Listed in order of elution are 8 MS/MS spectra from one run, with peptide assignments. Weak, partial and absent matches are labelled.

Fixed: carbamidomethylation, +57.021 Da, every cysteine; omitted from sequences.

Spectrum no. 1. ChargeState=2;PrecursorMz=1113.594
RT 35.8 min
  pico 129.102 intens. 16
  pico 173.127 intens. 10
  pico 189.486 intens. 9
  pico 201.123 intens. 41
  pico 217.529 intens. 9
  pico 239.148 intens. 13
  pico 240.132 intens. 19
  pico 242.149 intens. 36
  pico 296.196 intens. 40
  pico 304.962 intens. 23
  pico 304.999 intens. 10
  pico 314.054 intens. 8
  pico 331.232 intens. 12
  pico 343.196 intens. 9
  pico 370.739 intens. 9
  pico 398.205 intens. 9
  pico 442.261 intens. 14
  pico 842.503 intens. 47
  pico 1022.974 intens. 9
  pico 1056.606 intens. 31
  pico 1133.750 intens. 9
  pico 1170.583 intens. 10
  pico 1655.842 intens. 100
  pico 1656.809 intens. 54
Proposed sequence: VTLQKPGESGGDGLRPQIASSK selected as M+1
Match probability: 60%
Annotated peaks: y_10 = 1056.606; y_17 = 1655.842; b_2 = 201.123; b_4 = 442.261; y_1-18 = 129.102; b_3-18 = 296.196; a_2 = 173.127; internal LQ = 242.149; internal TLQ = 343.196

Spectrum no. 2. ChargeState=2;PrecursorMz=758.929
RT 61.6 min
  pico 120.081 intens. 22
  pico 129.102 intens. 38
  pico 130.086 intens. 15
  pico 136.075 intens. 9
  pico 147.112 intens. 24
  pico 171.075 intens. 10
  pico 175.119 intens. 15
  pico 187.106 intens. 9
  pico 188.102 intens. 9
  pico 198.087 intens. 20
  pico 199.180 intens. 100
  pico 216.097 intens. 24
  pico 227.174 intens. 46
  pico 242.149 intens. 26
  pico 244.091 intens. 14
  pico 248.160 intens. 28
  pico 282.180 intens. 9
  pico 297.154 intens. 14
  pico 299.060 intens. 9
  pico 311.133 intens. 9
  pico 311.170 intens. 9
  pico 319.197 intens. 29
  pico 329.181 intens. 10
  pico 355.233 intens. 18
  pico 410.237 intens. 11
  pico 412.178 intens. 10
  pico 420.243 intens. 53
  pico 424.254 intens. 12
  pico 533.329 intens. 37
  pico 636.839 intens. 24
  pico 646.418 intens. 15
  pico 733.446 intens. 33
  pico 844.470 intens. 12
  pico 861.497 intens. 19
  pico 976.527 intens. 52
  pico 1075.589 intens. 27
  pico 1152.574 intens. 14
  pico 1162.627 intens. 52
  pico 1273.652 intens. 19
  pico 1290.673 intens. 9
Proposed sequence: LLQSVDQSLLTATK
Match probability: 99%
Calculated mass: 1515.8508 Da
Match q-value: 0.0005
Organism: Mus musculus
Annotated peaks: y_1 = 147.112; y_2 = 248.160; y_3 = 319.197; y_4 = 420.243; y_5 = 533.329; y_6 = 646.418; y_7 = 733.446; y_8 = 861.497; y_9 = 976.527; y_10 = 1075.589; y_11 = 1162.627; y_12 = 1290.673; b_2 = 227.174; b_3 = 355.233; y_1-18 = 129.102; y_1-17 = 130.086; y_8-17 = 844.470; y_12-17 = 1273.652; y_12-18(2+) = 636.839; b_4-18 = 424.254; a_2 = 199.180; internal SV = 187.106; internal QS-28 = 188.102; internal QS-18 = 198.087; internal QS = 216.097; internal LQ = 242.149; internal DQ = 244.091; internal LQS-18 = 311.170; internal LQS = 329.181

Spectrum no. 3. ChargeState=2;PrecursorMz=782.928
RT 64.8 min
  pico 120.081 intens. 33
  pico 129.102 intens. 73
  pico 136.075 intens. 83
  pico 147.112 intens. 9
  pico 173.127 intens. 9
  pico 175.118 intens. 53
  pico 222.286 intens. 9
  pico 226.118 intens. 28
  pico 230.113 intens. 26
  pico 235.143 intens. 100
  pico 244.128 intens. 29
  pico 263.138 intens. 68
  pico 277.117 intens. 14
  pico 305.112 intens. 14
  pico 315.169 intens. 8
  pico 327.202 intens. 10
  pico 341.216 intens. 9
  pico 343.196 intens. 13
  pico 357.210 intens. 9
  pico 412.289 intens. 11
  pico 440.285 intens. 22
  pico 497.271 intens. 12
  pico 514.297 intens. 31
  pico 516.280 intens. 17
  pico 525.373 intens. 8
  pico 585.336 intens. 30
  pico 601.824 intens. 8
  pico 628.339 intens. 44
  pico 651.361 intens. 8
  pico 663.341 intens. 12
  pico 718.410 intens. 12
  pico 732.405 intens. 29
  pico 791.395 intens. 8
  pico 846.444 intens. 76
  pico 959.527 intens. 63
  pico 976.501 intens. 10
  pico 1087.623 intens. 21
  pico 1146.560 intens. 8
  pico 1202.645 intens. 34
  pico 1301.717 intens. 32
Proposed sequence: YVVDKLNFAPLER selected as M+1
Match probability: 99%
Calculated mass: 1562.8457 Da
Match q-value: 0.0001
Organism: Mus musculus
Annotated peaks: y_1 = 175.118; y_4 = 514.297; y_5 = 585.336; y_6 = 732.405; y_7 = 846.444; y_8 = 959.527; y_9 = 1087.623; y_10 = 1202.645; y_10(2+) = 601.824; y_11 = 1301.717; y_11(2+) = 651.361; b_2 = 263.138; b_6 = 718.410; y_4-17 = 497.271; a_2 = 235.143; internal DK = 244.128; internal VDK = 343.196; internal DKL = 357.210; Imm-F = 120.081; Imm-Y = 136.075

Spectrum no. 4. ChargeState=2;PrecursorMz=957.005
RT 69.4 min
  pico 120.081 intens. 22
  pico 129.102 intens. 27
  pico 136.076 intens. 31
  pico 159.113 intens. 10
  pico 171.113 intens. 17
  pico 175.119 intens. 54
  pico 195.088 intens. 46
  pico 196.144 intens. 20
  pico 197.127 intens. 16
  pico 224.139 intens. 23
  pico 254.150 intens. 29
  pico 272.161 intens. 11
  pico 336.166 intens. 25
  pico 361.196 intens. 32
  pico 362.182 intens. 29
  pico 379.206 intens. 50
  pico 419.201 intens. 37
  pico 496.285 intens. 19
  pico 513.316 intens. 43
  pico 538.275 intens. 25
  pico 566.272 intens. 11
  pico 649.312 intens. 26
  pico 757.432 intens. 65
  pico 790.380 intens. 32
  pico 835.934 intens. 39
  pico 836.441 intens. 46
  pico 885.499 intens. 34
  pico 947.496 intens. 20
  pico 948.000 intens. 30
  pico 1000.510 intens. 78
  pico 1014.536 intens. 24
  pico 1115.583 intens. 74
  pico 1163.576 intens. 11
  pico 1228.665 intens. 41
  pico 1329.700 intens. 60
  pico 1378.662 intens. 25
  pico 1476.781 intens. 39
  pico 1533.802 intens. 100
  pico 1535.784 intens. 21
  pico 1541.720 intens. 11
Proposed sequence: QLHGFTITEQPFPLQR selected as M+1
Match probability: 99%
Calculated mass: 1911.0003 Da
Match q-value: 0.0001
Organism: Mus musculus
Annotated peaks: y_1 = 175.119; y_4 = 513.316; y_6 = 757.432; y_7 = 885.499; y_8 = 1014.536; y_9 = 1115.583; y_10 = 1228.665; y_11 = 1329.700; y_12 = 1476.781; y_13 = 1533.802; y_14(2+) = 835.934; b_3 = 379.206; y_4-17 = 496.285; b_2-18 = 224.139; b_3-18 = 361.196; b_3-17 = 362.182; b_4-17 = 419.201; b_5-17 = 566.272; precursor-18(2+) = 947.496; precursor-17(2+) = 948.000; internal HG = 195.088; Imm-F = 120.081; y_14(2+) isotope = 836.441

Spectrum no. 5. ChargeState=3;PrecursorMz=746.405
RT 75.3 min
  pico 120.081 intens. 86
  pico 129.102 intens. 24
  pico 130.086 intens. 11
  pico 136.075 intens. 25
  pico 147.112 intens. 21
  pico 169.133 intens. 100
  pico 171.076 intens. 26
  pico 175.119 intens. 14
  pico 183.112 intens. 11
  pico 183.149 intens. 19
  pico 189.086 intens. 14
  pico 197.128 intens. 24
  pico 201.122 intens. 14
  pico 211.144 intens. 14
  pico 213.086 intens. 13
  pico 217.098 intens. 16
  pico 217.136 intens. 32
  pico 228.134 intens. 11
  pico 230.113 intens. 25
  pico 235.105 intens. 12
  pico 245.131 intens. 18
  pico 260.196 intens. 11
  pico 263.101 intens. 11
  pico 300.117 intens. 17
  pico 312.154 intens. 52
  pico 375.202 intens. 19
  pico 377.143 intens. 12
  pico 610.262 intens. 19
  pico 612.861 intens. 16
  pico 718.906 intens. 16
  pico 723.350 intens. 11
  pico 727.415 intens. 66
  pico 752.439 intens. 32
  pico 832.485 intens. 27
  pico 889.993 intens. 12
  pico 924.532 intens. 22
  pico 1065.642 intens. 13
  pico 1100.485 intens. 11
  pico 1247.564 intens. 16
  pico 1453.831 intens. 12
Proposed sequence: STEAPLIIRPDSGNPLDTVLK selected as M+1
Match probability: 30%
Competing matches: STEAPLIIRPDSGN(deam)PLDTVLK (confidence 10%)
Annotated peaks (top candidate): y_1 = 147.112; y_2 = 260.196; y_17(2+) = 924.532; b_2 = 189.086; y_1-18 = 129.102; y_1-17 = 130.086; b_2-18 = 171.076; b_3-18 = 300.117

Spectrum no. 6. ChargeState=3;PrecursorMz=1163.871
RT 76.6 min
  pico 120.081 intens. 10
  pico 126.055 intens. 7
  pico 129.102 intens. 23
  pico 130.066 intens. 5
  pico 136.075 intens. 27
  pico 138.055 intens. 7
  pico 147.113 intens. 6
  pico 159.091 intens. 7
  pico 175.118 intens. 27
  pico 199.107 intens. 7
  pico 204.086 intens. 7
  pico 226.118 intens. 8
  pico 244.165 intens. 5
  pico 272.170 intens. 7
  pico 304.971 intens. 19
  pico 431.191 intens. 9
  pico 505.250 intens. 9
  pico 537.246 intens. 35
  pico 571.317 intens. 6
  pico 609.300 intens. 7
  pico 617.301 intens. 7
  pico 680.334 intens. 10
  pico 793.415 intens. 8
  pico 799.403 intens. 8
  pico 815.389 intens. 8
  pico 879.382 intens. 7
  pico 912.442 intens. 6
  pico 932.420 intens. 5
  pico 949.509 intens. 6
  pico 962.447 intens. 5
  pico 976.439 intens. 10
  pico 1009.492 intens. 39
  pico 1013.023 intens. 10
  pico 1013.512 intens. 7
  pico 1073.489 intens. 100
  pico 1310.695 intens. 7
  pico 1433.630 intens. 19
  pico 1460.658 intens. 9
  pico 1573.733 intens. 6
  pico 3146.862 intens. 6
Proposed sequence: KVSGPDSSLDSSWSPTYSVMFGVPPGPTNEM(ox)SK selected as M+2
Match probability: 55%
Annotated peaks: y_1 = 147.113; y_8 = 879.382; y_9 = 976.439; y_10 = 1073.489; y_10(2+) = 537.246; b_14 = 1433.630; y_1-18 = 129.102; y_8-64 = 815.389; y_8-18(2+) = 431.191; y_9-64 = 912.442; y_10-64 = 1009.492; y_10-64(2+) = 505.250; b_18-18(2+) = 932.420; internal PT = 199.107; Imm-F = 120.081; Imm-Y = 136.075; Imm-W = 159.091

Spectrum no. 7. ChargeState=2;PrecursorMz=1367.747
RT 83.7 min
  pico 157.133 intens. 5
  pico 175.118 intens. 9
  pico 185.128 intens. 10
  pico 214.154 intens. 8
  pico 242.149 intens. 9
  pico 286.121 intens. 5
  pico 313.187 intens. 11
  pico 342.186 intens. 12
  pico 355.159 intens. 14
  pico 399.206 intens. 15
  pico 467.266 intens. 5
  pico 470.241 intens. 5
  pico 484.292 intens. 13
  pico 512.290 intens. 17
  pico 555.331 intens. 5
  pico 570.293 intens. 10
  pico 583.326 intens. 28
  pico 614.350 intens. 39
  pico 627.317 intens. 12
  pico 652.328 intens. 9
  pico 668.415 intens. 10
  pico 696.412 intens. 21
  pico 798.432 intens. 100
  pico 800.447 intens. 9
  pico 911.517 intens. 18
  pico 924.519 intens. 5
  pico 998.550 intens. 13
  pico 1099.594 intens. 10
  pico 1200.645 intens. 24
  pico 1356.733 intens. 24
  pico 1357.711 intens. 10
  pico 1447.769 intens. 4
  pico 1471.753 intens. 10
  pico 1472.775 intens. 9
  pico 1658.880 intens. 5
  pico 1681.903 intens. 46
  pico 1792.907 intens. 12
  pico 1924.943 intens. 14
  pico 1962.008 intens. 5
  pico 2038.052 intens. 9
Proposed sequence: AILGPMLLDQPLDGVTTSLPSPEQLK selected as M+1
Match probability: 90%
Calculated mass: 2732.4670 Da
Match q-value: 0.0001
Organism: Mus musculus
Annotated peaks: y_5 = 614.350; y_7 = 798.432; y_8 = 911.517; y_9 = 998.550; y_10 = 1099.594; y_11 = 1200.645; y_13 = 1356.733; y_14 = 1471.753; y_16 = 1681.903; y_19 = 2038.052; b_2 = 185.128; b_6 = 583.326; b_7 = 696.412; b_9 = 924.519; a_2 = 157.133; a_6 = 555.331; a_7 = 668.415; internal QL-28 = 214.154; internal QL = 242.149; internal GPM = 286.121; internal PML = 342.186; internal PEQ = 355.159; internal LGPM = 399.206; internal PMLLD = 570.293; internal PSPEQL = 652.328

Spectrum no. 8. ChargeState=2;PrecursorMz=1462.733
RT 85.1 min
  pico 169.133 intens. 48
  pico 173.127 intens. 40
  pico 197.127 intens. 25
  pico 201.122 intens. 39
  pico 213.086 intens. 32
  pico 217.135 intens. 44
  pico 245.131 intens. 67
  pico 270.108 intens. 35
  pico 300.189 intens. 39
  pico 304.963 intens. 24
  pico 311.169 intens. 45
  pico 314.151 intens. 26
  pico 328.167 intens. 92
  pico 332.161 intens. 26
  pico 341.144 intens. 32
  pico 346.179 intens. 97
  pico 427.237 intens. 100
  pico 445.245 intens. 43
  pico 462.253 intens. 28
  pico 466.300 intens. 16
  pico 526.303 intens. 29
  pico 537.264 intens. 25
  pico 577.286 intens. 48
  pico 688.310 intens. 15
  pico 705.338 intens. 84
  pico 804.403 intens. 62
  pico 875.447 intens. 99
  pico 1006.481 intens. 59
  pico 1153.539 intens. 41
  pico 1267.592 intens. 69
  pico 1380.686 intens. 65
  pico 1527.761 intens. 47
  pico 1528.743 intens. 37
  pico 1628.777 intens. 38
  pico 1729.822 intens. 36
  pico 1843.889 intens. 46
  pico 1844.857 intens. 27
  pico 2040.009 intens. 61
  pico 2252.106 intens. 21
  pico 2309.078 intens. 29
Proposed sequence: LMTVVAGPDPVNTTFLNFMAVQDDTVK selected as M+1
Match probability: 99%
Calculated mass: 2922.4507 Da
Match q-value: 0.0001
Organism: Mus musculus
Annotated peaks: y_4 = 462.253; y_5 = 577.286; y_6 = 705.338; y_7 = 804.403; y_8 = 875.447; y_9 = 1006.481; y_10 = 1153.539; y_11 = 1267.592; y_12 = 1380.686; y_13 = 1527.761; y_14 = 1628.777; y_15 = 1729.822; y_16 = 1843.889; y_18 = 2040.009; y_20 = 2252.106; y_21 = 2309.078; b_2 = 245.131; b_3 = 346.179; b_4 = 445.245; y_6-17 = 688.310; b_3-18 = 328.167; b_4-18 = 427.237; b_5-18 = 526.303; a_2 = 217.135; internal PV-28 = 169.133; internal TV-28 = 173.127; internal PV = 197.127; internal TV = 201.122; internal PD = 213.086; internal GPD = 270.108; internal TVV = 300.189; internal PVN = 311.169; internal MTV-18 = 314.151; internal MTV = 332.161; internal AGPD = 341.144

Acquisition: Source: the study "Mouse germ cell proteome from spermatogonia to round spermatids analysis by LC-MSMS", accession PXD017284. The sample under study is from Mus musculus. Sample details: material: male germ cells; fraction: fraction 4. Proteins were cut into peptides with trypsin. For these measurements the instrument was Q Exactive HF and fragmentation was done by HCD.